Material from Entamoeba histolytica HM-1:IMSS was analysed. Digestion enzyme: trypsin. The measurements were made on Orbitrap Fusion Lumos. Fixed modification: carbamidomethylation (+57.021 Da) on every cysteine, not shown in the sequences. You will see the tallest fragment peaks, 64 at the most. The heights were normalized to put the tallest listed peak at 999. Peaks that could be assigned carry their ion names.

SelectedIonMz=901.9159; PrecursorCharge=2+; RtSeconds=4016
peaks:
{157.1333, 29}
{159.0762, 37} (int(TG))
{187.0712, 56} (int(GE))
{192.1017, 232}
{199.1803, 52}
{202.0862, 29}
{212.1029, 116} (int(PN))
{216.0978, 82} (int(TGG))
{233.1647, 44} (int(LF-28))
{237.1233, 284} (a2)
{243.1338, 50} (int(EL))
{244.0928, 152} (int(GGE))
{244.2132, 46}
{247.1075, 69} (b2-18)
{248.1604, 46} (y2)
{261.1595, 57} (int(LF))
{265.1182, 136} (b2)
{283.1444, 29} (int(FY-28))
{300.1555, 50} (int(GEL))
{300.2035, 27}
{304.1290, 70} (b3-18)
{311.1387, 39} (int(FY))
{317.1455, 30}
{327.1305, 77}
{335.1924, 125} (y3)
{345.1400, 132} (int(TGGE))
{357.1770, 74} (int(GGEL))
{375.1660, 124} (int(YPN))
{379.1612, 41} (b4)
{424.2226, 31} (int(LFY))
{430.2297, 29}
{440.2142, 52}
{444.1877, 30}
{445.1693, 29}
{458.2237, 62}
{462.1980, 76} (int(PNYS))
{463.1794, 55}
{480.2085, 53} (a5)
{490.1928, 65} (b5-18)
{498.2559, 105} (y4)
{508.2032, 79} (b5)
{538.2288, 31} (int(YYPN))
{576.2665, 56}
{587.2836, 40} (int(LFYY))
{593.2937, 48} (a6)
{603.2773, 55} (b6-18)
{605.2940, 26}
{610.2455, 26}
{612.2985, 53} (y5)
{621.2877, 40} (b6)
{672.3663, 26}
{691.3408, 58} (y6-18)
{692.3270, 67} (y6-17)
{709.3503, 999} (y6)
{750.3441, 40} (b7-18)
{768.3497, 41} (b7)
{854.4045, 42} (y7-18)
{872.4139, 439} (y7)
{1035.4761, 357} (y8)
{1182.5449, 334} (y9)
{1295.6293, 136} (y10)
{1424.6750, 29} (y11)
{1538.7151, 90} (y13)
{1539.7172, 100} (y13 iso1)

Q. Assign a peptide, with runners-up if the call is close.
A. YTGGELFYYPNYSTK 99%

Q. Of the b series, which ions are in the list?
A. b2, b4, b5, b6 and b7.

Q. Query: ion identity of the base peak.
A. The m/z 709.3503 peak is y6, meaning the last 6 residues (PNYSTK), charge 1+.

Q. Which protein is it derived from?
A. Protein transport protein Sec24, putative (EHI_048310, A0A8U0WPL7), residues 477 to 491.